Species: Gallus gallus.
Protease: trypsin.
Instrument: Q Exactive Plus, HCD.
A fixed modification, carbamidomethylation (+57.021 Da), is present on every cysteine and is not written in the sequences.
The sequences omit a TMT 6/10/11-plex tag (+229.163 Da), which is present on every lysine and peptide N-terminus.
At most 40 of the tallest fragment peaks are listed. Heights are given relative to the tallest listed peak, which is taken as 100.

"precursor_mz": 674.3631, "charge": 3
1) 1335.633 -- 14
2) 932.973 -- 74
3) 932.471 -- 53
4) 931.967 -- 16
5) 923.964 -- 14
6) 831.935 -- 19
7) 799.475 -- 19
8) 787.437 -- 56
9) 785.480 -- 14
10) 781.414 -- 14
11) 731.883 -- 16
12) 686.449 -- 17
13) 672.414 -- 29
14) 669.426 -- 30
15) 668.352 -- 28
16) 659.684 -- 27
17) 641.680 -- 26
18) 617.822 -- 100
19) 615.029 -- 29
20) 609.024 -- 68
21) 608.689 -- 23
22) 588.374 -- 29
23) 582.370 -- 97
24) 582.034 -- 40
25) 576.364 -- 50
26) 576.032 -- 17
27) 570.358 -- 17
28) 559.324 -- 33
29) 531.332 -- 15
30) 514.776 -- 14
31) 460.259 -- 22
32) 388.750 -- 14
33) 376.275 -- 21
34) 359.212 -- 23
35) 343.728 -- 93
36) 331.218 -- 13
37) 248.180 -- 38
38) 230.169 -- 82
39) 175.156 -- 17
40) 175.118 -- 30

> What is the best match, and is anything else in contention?
1) ETVIDGTTCEPGKR, 0.99

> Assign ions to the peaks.
ion	m/z
y1	175.118
y4	686.449
y4++	343.728
y9++	617.822
y11++	731.883
y12++	781.414
y13++	831.935
b1	359.212
b2	460.259
b3	559.324
b4	672.414
b5	787.437
b10	1335.633
y4-NH3	669.426
a1	331.218
a3	531.332
parent-H2O+++	668.352
tag ion	230.169

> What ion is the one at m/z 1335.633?
What appears at m/z 1335.633 is b10, namely the first 10 residues (ETVIDGTTCE), charge 1+.

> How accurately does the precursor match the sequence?
We calculate m/z 674.3628, so the error is +0.5 ppm.

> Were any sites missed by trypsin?
No cut occurred after K13, so the count is 1.